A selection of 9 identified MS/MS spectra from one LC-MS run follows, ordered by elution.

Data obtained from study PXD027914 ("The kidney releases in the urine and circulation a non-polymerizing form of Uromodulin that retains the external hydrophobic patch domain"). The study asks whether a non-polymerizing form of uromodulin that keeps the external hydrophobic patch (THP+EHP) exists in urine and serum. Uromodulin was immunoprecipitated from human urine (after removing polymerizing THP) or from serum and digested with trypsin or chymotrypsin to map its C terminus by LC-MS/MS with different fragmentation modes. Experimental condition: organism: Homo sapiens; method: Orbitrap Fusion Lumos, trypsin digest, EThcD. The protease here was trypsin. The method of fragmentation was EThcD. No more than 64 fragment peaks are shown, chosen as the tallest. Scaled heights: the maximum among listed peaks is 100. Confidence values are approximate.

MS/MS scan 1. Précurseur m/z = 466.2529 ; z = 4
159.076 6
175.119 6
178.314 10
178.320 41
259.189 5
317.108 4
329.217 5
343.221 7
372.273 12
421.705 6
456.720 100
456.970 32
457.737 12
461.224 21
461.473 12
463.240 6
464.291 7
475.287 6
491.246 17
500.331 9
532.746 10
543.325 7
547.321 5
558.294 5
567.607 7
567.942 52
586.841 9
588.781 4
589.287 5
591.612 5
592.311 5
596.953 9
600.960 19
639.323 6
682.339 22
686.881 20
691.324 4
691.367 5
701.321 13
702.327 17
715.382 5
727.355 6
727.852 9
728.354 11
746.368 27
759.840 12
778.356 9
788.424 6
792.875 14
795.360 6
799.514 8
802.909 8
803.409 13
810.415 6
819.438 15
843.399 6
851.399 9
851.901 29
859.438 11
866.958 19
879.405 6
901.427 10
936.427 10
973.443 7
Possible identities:
1. AHQHEASTGQLVSQLKK (confident, 99%)
Assignments:
746.368 → c_14++
682.339 → c_13++
686.881 → z_13++
866.958 → c_16++
491.246 → c_4
819.438 → z_15++
803.409 → c_15++ isotope
372.273 → z_3
532.746 → c_10++
936.427 → c_9
586.841 → z_11++
500.331 → z_4
778.356 → c_7
802.909 → c_15++
799.514 → z_7
543.325 → z_10++
464.291 → z_8++
879.405 → c_8
589.287 → c_11++
259.189 → z_2
592.311 → z_16+++
691.324 → c_6

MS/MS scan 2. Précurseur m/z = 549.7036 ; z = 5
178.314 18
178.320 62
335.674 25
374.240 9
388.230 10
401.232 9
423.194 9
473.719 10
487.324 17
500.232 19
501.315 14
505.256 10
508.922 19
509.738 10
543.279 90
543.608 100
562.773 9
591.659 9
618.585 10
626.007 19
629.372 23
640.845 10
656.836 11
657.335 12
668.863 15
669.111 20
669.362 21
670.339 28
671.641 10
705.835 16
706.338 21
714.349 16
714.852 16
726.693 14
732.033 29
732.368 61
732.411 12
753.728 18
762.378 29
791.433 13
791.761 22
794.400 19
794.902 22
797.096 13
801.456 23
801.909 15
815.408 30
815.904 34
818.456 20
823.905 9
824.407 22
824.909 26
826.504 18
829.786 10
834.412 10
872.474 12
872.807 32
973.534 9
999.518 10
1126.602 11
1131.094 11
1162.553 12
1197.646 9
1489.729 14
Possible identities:
1. KLDLEPIDKQVPNAGHHHLLVDQK (probable, 90%)
Assignments:
872.807 → y_23+++
818.456 → c_15++
753.728 → z_20+++
826.504 → c_7
487.324 → c_4
872.474 → c_23+++
1126.602 → y_9
829.786 → c_22+++
374.240 → c_3
973.534 → z_8
591.659 → c_16+++

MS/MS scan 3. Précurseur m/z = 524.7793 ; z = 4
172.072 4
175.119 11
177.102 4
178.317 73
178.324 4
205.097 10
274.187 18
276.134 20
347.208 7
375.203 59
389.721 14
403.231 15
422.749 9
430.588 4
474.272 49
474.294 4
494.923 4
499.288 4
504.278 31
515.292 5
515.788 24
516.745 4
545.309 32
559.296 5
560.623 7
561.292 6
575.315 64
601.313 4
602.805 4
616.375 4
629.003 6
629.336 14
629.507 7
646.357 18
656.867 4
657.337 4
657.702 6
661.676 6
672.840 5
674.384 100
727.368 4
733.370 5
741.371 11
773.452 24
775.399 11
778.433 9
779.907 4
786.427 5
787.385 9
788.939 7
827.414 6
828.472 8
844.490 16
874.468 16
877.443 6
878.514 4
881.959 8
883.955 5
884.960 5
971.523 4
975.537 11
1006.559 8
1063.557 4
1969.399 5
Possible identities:
1. IGFVPTM[Oxidation]GNLHSGHATLVTK (probable, 90%)
Assignments:
741.371 → y_14++
881.959 → z_17++
560.623 → y_16+++
661.676 → y_19+++
827.414 → c_16++
733.370 → z_14++
672.840 → c_13++
883.955 → c_17++
1063.557 → c_10
616.375 → z_6
Likely interfering peptide: GFAVVATEVR (2+, m/z 524.79): y_1 175.119, b_2 205.097, y_2 274.187, b_3 276.134, b_4 375.203, y_3 403.231, b_5 474.272, y_4 504.278, b_6 545.309, y_5 575.315, b_7 646.357, y_6 674.384, y_7 773.452, b_8 775.399, y_8 844.490, b_9 874.468

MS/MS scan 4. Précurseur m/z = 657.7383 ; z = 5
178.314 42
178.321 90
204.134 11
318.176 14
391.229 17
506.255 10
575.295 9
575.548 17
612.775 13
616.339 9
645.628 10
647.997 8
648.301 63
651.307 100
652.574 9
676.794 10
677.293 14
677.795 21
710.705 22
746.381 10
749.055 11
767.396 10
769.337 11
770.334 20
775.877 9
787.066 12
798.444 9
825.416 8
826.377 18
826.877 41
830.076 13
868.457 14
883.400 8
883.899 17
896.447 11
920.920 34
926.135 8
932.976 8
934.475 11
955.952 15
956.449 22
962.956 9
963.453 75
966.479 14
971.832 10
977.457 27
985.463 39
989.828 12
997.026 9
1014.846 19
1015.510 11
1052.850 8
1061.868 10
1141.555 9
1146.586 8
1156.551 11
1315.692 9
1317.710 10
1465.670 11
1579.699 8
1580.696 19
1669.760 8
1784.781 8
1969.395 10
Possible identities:
1. SLTAHHAM[Oxidation]LVVQVTDVEKHNDEIPTIENK (probable, 90%)
Assignments:
710.705 → c_19+++
868.457 → c_16++
830.076 → c_22+++
787.066 → c_21+++
989.828 → z_26+++
1156.551 → z_10
775.877 → z_13++
798.444 → z_7
997.026 → c_18++
825.416 → z_14++
932.976 → c_17++

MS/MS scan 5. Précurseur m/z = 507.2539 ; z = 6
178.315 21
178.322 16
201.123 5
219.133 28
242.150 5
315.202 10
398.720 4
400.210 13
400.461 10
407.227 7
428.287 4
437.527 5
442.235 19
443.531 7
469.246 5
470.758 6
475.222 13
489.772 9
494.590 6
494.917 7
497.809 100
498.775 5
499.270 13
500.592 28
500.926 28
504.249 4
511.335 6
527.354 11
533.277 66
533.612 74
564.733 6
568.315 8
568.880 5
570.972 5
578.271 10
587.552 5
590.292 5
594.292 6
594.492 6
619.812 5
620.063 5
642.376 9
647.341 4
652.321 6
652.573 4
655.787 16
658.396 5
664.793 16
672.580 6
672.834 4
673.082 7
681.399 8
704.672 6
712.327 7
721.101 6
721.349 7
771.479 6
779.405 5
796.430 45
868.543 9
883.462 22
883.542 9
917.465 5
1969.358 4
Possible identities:
1. SITDMEHGEQISIPGRDIDEPVLHHGR (probable, 90%)
Assignments:
533.612 → y_14+++ isotope
533.277 → y_14+++
500.926 → y_13+++
655.787 → b_12-H2O++
664.793 → b_12++
712.327 → b_13-H2O++
564.733 → b_10++
704.672 → c_19+++
570.972 → y_15+++
590.292 → c_16+++
201.123 → b_2
504.249 → parent-H2O^6
Likely interfering peptide: QLIMVIAPK (2+, m/z 506.82): b_2 242.150, y_3 315.202, y_4 428.287, y_5 527.354, y_6 658.396, y_7 771.479

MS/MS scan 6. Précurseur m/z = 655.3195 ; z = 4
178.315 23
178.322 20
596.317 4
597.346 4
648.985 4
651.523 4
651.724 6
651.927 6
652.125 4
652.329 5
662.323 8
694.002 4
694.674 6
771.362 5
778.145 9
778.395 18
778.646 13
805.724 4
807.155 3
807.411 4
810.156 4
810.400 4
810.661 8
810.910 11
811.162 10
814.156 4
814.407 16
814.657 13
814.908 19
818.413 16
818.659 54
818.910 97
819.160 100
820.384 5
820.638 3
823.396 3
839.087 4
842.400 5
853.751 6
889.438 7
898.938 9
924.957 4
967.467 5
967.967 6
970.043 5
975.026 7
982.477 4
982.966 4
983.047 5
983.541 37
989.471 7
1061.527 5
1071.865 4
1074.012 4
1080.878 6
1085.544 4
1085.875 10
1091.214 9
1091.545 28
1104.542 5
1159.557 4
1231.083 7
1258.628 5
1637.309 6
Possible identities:
1. TSLHADEAFLGHYHLSHDPFAPR (probable, 90%)
Assignments:
814.908 → y_14-H2O++
898.938 → c_16++
662.323 → z_11++
989.471 → c_9
1231.083 → c_22++
889.438 → z_15++
967.967 → c_17++ isotope
842.400 → c_8
771.362 → c_7
967.467 → c_17++
924.957 → z_16++
823.396 → z_7

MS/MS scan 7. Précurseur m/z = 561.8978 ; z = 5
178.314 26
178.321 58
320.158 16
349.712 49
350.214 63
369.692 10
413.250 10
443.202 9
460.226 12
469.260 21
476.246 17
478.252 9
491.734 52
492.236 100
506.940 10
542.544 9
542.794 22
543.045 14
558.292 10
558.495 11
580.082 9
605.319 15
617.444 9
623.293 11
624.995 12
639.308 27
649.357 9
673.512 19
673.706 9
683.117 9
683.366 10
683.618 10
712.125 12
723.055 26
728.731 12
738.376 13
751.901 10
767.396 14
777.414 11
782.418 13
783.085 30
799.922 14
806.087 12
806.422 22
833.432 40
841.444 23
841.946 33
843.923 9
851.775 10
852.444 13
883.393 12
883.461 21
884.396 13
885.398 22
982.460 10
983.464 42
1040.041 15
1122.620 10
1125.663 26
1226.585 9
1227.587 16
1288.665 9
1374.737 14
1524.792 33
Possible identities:
1. HVHSLHGYFLRPGDAALPVVYSVDR (probable, 90%)
Assignments:
783.085 → c_21+++
639.308 → y_5
723.055 → b_20+++
806.422 → b_22+++
883.461 → c_24+++
476.246 → y_4
320.158 → y_5++
1040.041 → z_19++
799.922 → z_15++
738.376 → y_6
782.418 → y_21+++
728.731 → c_20+++
806.087 → z_22+++
460.226 → z_4
623.293 → z_5
777.414 → b_21+++
558.495 → parent-NH3^5
851.775 → z_23+++
558.292 → parent-H2O^5
506.940 → c_13+++
369.692 → y_6++
1288.665 → z_12
478.252 → c_4

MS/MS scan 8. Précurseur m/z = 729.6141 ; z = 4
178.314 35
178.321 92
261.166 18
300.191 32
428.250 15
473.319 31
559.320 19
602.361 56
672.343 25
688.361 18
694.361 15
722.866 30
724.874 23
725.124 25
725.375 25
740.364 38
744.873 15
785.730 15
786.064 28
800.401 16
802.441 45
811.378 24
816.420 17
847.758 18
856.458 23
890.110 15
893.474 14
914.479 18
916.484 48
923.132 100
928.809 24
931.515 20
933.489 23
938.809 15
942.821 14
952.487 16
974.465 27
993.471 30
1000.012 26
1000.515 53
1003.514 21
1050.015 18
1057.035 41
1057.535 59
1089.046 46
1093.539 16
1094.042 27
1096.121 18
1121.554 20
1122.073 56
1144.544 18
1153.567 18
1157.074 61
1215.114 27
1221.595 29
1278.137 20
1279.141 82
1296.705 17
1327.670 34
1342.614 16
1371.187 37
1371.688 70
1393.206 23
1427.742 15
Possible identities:
1. GM[Oxidation]YLLEEDTKEAAHHVQLMGSGTILR (probable, 90%)
Assignments:
916.484 → z_17++
1089.046 → z_20++
740.364 → c_6
993.471 → c_17++
811.378 → c_14++
931.515 → z_9
1153.567 → z_21++
1050.015 → c_18++
1296.705 → z_12+H
1342.614 → c_11

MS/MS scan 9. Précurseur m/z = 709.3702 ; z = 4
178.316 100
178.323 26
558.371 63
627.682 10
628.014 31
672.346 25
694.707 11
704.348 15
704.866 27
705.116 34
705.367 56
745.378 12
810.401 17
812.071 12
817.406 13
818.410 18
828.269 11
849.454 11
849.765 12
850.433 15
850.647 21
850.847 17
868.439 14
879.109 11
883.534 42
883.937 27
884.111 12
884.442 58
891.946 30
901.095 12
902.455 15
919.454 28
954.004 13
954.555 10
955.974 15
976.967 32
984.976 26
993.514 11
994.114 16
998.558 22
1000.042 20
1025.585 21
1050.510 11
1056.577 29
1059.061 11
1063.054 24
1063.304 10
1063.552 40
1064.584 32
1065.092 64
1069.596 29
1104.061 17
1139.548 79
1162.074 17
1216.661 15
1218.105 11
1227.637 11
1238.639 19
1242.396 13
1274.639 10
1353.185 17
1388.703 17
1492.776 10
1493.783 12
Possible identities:
1. LASLREPVDAFFEAVMINADDAGVRK (probable, 90%)
Assignments:
1139.548 → z_21++
558.371 → c_5
705.367 → parent-NH3++++ isotope
883.534 → c_8
705.116 → parent-NH3++++
976.967 → z_18++
891.946 → y_16++
1069.596 → c_10
919.454 → z_17++
883.937 → z_16++
704.866 → parent-H2O++++
984.976 → y_18++
672.346 → z_13++
998.558 → c_9
818.410 → y_15++
1104.061 → c_20++
1353.185 → c_25++
810.401 → z_15++
902.455 → c_25+++
1216.661 → c_11
817.406 → y_22+++
954.004 → c_17++
884.111 → y_24+++
1493.783 → c_13 isotope
745.378 → z_7+H
812.071 → z_22+++
849.765 → z_23+++
993.514 → b_18-H2O++
1492.776 → c_13